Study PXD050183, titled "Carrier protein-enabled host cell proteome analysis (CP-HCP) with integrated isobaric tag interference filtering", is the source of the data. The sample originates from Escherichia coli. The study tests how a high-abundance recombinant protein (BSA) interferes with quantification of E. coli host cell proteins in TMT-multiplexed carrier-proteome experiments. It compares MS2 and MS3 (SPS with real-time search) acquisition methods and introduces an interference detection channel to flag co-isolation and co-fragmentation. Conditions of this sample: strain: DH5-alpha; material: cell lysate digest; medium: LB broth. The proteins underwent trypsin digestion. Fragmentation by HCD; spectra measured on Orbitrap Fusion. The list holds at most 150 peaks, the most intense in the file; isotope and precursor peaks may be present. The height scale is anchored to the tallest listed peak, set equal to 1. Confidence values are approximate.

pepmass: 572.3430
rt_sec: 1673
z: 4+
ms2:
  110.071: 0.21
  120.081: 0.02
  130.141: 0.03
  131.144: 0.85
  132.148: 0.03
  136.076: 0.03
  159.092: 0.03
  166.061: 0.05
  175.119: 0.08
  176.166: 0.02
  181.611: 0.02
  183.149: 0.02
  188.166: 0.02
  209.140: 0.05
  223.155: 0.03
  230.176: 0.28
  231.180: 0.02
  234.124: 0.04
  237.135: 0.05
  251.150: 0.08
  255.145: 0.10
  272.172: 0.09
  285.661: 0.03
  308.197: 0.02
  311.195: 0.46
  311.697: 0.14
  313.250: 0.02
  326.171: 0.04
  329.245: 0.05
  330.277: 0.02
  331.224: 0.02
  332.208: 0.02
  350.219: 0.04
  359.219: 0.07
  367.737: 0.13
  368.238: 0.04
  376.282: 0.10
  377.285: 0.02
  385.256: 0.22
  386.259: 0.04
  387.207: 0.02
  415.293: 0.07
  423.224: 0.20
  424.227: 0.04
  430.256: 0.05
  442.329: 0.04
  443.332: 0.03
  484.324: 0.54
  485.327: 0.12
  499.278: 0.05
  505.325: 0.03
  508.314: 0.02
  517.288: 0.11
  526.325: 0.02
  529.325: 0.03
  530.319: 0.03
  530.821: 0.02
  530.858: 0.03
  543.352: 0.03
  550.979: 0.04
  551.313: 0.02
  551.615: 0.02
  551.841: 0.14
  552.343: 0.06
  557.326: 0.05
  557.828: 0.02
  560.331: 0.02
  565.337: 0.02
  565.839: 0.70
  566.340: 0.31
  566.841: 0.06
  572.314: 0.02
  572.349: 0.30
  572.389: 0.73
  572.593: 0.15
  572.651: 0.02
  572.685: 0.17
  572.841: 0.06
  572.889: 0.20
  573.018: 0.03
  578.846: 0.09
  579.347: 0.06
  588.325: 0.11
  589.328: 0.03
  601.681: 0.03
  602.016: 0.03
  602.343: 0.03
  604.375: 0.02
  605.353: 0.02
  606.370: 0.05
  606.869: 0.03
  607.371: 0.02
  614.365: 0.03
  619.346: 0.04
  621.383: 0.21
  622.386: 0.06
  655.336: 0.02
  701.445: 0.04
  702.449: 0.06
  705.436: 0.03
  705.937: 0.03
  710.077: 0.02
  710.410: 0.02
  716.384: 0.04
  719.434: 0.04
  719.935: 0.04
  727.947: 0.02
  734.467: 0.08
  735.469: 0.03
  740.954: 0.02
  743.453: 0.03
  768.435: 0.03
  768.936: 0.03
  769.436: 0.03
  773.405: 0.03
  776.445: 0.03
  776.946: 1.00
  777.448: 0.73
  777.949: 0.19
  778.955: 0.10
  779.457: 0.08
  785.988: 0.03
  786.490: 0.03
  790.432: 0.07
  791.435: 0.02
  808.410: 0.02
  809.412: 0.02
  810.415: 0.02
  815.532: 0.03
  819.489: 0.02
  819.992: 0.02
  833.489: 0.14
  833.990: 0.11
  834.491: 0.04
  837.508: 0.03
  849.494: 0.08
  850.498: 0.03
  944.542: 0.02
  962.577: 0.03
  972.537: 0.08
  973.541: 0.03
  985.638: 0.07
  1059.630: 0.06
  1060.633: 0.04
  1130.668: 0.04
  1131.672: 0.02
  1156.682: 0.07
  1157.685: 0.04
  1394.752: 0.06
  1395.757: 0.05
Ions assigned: y1 (175.119), y2 (272.172), y3 (385.256), y4 (484.324), y5 (621.383), y5^2 (311.195), y6 (734.467), y6^2 (367.737), y7 (849.494), y8 (962.577), y9 (1059.630), y9^2 (530.319), y10 (1156.682), y10^2 (578.846), y11^3 (505.325), y12^2 (785.988), b1 (359.219), b2 (430.256), b3 (517.288), b4 (588.325), b5 (716.384), b6 (773.405), b7 (1130.668), b7^2 (565.839), b8^2 (614.365), b10^2 (719.434), b11^2 (776.946), b12^2 (833.489), b13^3 (601.681), y2-17 (255.145), b3-18 (499.278), b7-17^2 (557.326), b8-18^2 (605.353), b11-17^2 (768.435), a1 (331.224), a4 (560.331), internal-HV-28 (209.140), internal-IH-28 (223.155), internal-HV (237.135), internal-IH (251.150), internal-PPL (308.197), internal-PLD (326.171), internal-IHV (350.219), internal-PPLD (423.224), Imm-H (110.071), tag reporter (130.141), tag reporter (131.144), tag reporter+i (132.148), y5^2+i (311.697), y6^2+i (368.238), y3+i (386.259), internal-PPLD+i (424.227), y4+i (485.327), y9^2+i (530.821), b7-17^2+i (557.828), b7^2+i (566.340), b7^2+2i (566.841), y10^2+i (579.347), b4+i (589.328), b13^3+i (602.016), y5+i (622.386), b10^2+i (719.935), y6+i (735.469), b11-17^2+i (768.936), b11-17^2+2i (769.436), b11^2+i (777.448), b11^2+2i (777.949), y12^2+i (786.490), b12^2+i (833.990), b12^2+2i (834.491), y7+i (850.498), y9+i (1060.633), b7+i (1131.672), y10+i (1157.685)
Proposed sequence: (+229.16)-EASAQGK(+229.16)PPLDIHVLPR
Assignment confidence: secure, 99%
Chemical formula: C97[13C]8H174N26[15N]2O28
Precursor error: +7.3 ppm
Share of listed intensity explained: 67%
Cleavages seen: 16 of 16
Protein match: Protein FdhE (fdhE, Q8X8B9)
Location: 83-99
Species: Escherichia coli
Neutral mass: 2285.343 Da
Residues whose order the peaks leave open: none